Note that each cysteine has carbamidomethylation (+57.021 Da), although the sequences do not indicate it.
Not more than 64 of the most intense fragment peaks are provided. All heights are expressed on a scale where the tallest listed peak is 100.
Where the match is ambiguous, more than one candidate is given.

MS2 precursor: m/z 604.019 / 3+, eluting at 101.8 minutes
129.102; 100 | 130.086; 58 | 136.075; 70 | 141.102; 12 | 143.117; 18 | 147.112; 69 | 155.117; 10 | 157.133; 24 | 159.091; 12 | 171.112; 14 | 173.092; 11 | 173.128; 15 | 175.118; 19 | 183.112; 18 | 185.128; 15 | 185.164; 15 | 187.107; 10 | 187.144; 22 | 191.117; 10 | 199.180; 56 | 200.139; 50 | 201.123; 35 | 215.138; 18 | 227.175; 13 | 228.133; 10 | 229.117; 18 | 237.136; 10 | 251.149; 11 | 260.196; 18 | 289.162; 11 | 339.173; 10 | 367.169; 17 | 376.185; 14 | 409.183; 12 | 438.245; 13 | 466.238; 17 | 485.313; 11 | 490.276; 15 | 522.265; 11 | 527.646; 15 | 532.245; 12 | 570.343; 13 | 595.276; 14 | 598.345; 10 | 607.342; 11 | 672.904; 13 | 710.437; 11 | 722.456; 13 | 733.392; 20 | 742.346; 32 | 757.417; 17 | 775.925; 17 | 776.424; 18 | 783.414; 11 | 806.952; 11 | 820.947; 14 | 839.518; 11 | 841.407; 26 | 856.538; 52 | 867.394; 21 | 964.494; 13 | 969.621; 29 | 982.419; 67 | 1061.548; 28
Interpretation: AGTHVEFVLGQIRAALK (confidence 99%)
Matched intensity: 40%; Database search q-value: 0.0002; Neutral mass: 1809.035 Da
Peak labels: 129.102 = y(1)-H2O; 130.086 = y(1)-NH3; 147.112 = y(1); 260.196 = y(2); 367.169 = b(4); 376.185 = int VEF; 438.245 = a(5); 466.238 = b(5); 485.313 = y(9)(2+); 527.646 = y(14)(3+); 595.276 = b(6); 598.345 = precursor-NH3(3+); 672.904 = y(12)(2+); 742.346 = b(7); 775.925 = b(15)(2+); 776.424 = b(15)(2+) 13C; 839.518 = y(8)-NH3; 841.407 = b(8); 856.538 = y(8); 969.621 = y(9)

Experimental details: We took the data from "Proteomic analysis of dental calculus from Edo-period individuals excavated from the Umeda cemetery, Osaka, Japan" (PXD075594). Experimental condition: organism: Homo sapiens; material: dental calculus (archaeological). Cleavage enzyme: trypsin. Acquisition details: instrument Q Exactive Plus, fragmentation HCD.